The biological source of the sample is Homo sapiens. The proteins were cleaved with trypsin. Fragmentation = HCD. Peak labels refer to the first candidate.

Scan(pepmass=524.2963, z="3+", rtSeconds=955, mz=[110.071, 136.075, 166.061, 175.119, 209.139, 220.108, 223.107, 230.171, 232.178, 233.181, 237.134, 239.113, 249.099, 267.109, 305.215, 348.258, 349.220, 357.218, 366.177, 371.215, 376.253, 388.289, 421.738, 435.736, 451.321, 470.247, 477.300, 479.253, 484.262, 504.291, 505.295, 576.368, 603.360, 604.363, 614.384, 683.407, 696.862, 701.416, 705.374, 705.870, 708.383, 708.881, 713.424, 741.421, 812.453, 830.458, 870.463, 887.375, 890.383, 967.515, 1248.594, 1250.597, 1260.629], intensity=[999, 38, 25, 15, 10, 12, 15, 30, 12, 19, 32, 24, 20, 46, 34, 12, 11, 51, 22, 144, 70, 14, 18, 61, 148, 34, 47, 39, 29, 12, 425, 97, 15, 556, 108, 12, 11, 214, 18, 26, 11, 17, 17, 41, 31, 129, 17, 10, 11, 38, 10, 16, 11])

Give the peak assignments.
110.071: imm(H); 136.075: imm(Y); 209.139: internal-VH-CO; 237.134: internal-VH; 239.113: internal-HE-CO; 249.099: internal-HE-H2O; 267.109: internal-HE; 305.215: tag ion; 348.258: a1; 366.177: internal-EVH; 371.215: b4++; 376.253: b1; 435.736: b5++; 451.321: y1; 470.247: b6-H2O++; 477.300: a2; 479.253: b6++; 484.262: y5++; 505.295: b2; 576.368: a3; 604.363: b3; 614.384: y2; 683.407: y3-H2O; 701.416: y3; 713.424: a4; 741.421: b4; 812.453: y4-H2O; 830.458: y4; 870.463: b5; 967.515: y5

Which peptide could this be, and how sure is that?
(tmtpro)-AEVHESYK(tmtpro) [confident]